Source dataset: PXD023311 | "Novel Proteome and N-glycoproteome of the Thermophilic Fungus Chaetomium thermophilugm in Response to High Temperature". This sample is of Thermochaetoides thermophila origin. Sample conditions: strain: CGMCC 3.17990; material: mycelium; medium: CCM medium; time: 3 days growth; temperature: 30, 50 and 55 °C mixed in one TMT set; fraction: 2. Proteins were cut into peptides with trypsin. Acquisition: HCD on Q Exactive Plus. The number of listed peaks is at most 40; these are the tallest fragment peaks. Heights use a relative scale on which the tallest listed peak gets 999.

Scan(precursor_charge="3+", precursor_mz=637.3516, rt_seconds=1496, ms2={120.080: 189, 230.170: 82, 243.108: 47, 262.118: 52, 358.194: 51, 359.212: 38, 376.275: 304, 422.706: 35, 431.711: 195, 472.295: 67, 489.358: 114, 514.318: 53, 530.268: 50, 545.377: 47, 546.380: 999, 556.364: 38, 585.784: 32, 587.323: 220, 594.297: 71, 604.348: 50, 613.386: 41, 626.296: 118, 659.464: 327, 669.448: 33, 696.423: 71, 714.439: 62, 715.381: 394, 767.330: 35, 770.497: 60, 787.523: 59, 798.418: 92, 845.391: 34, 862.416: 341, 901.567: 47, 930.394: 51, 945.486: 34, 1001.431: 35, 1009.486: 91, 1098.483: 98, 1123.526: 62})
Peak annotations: 376.275 y1, 489.358 y2, 546.380 y3, 659.464 y4, 787.523 y5, 901.567 y6, 359.212 b1, 472.295 b2, 587.323 b3, 715.381 b4, 862.416 b5, 1009.486 b6, 1123.526 b7, 770.497 y5-NH3, 798.418 b5-CH4SO, 845.391 b5-NH3, 945.486 b6-CH4SO, 243.108 internal NQ, 262.118 internal FN, 120.080 imm. F, 230.170 tag ion
Candidate sequences: {"(tmt)-EIDQM(ox)FNQIGIK(tmt)": 0.99}
PTMs: a TMT 6/10/11-plex tag on the N-terminus, oxidation on M5 and a TMT 6/10/11-plex tag on K12; Chemical formula: C79[13C]8H142N18[15N]2O25S; Calculated monoisotopic mass: 1909.0385 Da; Precursor mass error: -2.9 ppm; Cleavages seen: 11 of 11; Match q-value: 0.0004; Organism: Chaetomium thermophilum; Order not shown by the fragments: none